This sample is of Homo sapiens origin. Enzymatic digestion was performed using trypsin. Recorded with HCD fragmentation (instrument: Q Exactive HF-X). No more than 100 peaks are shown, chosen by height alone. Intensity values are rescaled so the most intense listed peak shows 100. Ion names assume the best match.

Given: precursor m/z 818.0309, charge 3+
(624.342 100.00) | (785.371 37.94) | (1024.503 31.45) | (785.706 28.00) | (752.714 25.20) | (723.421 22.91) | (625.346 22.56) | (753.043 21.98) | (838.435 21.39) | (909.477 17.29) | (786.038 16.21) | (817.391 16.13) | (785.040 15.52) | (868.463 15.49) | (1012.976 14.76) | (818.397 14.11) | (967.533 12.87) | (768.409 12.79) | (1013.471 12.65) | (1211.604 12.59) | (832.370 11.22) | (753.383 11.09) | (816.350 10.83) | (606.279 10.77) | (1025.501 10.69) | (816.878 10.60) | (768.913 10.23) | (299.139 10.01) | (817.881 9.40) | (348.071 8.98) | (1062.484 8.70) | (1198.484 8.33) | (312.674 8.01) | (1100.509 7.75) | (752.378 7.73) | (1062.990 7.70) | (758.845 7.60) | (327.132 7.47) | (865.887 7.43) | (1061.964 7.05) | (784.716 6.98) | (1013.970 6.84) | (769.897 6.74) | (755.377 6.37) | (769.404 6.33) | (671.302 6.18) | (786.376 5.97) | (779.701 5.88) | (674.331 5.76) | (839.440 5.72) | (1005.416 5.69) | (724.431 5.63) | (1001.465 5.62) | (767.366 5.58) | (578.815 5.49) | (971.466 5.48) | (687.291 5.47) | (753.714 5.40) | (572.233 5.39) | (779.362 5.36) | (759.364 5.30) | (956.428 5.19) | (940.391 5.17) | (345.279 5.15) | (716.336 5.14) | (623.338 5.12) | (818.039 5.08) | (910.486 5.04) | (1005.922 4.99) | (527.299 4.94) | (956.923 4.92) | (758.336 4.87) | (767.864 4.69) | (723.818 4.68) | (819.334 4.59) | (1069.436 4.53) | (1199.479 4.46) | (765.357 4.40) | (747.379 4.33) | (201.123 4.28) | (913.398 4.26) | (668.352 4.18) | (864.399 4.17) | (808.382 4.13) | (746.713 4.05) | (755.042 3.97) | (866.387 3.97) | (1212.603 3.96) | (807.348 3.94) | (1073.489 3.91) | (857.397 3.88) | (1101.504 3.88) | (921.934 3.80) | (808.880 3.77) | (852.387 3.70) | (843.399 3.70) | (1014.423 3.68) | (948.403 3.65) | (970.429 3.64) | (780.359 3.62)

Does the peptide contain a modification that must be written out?
Yes, namely a SILAC label on K1, phosphorylation on S4, phosphorylation on S6, a SILAC label on K11 and a heavy SILAC label on R21.

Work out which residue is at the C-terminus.
R = arginine.

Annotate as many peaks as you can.
527.299 y5, 624.342 y6, 312.674 y6++, 723.421 y7, 838.435 y8, 909.477 y9, 1024.503 y10, 578.815 y11++, 765.357 y14++, 913.398 y16++, 345.279 b3, 864.399 y16-H3PO4++, 921.934 y17-H3PO4++, 1005.416 y18-H3PO4++, 1061.964 y19-H3PO4++, 940.391 b8-H3PO4, 1069.436 b9-H3PO4, 1198.484 b10-H3PO4, 758.845 b13-H3PO4++, 816.350 b14-H3PO4++, 865.887 b15-H3PO4++, 785.371 p-H3PO4+++, 625.346 y6 isotope, 724.431 y7 isotope, 785.706 p-H3PO4+++ isotope, 786.038 p-H3PO4+++ 2nd isotope, 786.376 p-H3PO4+++ 3rd isotope, 839.440 y8 isotope, 866.387 b15-H3PO4++ isotope, 910.486 y9 isotope, 1005.922 y18-H3PO4++ isotope, 1025.501 y10 isotope, 1199.479 b10-H3PO4 isotope

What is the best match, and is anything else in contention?
K[Label:2H(4)]VLS[Phospho]DS[Phospho]EDEEK[Label:2H(4)]DADVPGTSTR[Label:13C(6)]
Probability correct: 99%

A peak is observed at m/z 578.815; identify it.
The identity of the m/z 578.815 peak is y11++: the last 11 residues (KDADVPGTSTR), charge 2+.

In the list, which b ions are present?
b3.

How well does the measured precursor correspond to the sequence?
The computed m/z is 818.0286; the error is therefore +2.9 ppm.

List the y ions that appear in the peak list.
y5, y6, y7, y8, y9, y10, y11, y14 and y16.